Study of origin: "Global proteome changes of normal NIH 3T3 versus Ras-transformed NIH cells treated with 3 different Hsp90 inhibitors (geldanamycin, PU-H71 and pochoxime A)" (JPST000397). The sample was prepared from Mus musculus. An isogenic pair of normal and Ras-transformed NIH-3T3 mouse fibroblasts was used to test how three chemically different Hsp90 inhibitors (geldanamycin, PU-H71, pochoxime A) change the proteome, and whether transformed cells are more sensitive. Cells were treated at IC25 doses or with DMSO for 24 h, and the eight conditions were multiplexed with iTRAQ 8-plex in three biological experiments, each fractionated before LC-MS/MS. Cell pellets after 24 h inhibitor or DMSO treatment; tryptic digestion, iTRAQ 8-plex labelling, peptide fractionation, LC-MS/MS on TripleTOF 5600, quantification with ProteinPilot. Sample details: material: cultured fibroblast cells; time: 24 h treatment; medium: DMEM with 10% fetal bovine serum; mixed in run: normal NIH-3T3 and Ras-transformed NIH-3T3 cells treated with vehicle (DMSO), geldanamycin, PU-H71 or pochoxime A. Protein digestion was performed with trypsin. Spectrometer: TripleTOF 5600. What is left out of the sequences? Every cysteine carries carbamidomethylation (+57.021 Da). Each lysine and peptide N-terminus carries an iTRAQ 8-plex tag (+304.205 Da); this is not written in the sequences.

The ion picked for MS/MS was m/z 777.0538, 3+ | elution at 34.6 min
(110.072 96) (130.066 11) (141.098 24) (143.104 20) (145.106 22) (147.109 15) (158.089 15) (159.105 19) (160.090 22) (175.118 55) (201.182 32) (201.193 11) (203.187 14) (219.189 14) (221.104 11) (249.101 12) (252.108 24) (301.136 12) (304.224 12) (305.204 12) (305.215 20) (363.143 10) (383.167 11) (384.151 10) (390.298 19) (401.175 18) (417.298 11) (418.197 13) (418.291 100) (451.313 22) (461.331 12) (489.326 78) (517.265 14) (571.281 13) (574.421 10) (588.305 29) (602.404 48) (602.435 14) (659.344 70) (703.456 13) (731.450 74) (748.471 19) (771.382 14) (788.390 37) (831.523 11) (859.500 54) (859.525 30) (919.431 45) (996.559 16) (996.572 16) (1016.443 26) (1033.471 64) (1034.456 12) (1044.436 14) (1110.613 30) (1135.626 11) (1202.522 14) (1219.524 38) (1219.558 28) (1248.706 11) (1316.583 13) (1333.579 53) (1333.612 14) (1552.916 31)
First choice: LALEQHNWNMEAAVQDR (99%)
Mods: only the fixed ones
Molecular formula: C93[13C]7H157N30[15N]O31S
Calculated monoisotopic mass: 2328.1588 Da
Precursor error: -8.2 ppm
Backbone bonds with an ion: 15 of 16
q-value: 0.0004
From protein: FAS-associated factor 2 (Faf2, Q3TDN2)
Residues: 34-50
Measured neutral mass: 2328.140 Da
What each peak is: 418.291 (b1), 110.072 (immonium H), 489.326 (b2), 731.450 (b4), 659.344 (y6), 1033.471 (y9), 175.118 (y1), 1333.579 (y11), 602.404 (b3), 919.431 (y8), 788.390 (y7), 859.525 (b5), 1110.613 (b7), 588.305 (y5), 1219.558 (y10), 1016.443 (y9-17), 252.108 (int HN), 390.298 (a1), 401.175 (y3-17), 996.572 (b6), 158.089 (y1-17), 1202.522 (y10-17), 517.265 (y4), 771.382 (b10(2+)), 571.281 (y5-17), 418.197 (y3), 703.456 (a4), 1316.583 (y11-17), 461.331 (a2), 831.523 (a5), 574.421 (a3)